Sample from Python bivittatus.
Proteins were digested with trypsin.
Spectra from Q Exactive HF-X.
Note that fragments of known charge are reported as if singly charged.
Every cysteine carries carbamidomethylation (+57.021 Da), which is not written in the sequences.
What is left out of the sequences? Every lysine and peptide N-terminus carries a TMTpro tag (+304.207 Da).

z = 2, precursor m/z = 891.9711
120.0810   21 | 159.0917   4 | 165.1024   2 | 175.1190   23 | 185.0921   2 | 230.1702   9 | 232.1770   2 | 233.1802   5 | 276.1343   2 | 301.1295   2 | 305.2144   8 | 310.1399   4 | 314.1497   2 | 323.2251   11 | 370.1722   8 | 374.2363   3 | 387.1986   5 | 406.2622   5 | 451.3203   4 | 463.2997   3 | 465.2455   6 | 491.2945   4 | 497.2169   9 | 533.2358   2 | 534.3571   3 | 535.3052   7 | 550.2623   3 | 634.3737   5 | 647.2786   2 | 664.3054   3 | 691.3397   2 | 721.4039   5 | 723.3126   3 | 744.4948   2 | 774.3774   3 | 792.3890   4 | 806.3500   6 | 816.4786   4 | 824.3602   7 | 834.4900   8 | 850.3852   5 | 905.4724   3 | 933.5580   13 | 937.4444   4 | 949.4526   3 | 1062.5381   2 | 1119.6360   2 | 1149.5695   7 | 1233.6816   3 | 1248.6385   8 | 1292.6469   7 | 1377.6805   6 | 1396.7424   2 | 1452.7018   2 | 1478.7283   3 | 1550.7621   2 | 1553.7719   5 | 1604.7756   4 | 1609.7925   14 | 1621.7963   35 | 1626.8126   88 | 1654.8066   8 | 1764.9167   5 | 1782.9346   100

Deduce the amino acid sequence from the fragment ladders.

The precursor ion at m/z 891.9711 carries charge 2+, so its neutral mass is 1781.928 Da.

Starting from water plus a proton (19.018), the y series reads from the C-terminus:
y1 175.1190: +156.1012 = R
y3 387.1986: +212.0796 = a gap consistent with D + P
y4 550.2623: +163.0637 = Y
y5 664.3054: +114.0431 = N
y6 850.3852: +186.0798 = W
y7 949.4526: +99.0674 = V
y8 1062.5381: +113.0855 = L/I
y9 1149.5695: +87.0314 = S
y10 1248.6385: +99.0690 = V
y11 1377.6805: +129.0420 = E
Between the last y ion and the whole peptide (MH+): 405.25 = T with the terminal +304.21

b ions: N-terminus first, starting mass one proton (1.007):
b1 406.2622: +405.2549 = T with the terminal +304.21
b2 535.3052: +129.0430 = E
b3 634.3737: +99.0685 = V
b4 721.4039: +87.0302 = S
b5 834.4900: +113.0861 = L/I
b6 933.5580: +99.0680 = V
b7 1119.6360: +186.0780 = W
b8 1233.6816: +114.0456 = N
b9 1396.7424: +163.0608 = Y
Between the last b ion and the whole peptide (MH+ - H2O): 368.18 = unidentified residues

The steps fix TEVSLVWNY<gap 212.0796>R, where a mass stands for residues that they leave open. Any L could be I.

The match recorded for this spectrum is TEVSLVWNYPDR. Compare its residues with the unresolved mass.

PD accounts for the 212.0796 gap (calc. 212.080).
Peptide mass: 1781.927 Da (calculated).

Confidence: 99%
Fragment ions: W immonium (159.0917); y(1)+ (175.1190); intact tag (305.2144); y(3)-NH3+ (370.1722); y(3)+ (387.1986); b(1)+ (406.2622); y(4)-NH3+ (533.2358); b(2)+ (535.3052); y(4)+ (550.2623); b(3)+ (634.3737); y(5)-NH3+ (647.2786); y(5)+ (664.3054); b(4)+ (721.4039); b(5)-H2O+ (816.4786); b(5)+ (834.4900); y(6)+ (850.3852); b(6)+ (933.5580); y(7)+ (949.4526); y(8)+ (1062.5381); b(7)+ (1119.6360); y(9)+ (1149.5695); b(8)+ (1233.6816); y(10)+ (1248.6385); y(11)+ (1377.6805); b(9)+ (1396.7424); p+ (1782.9346)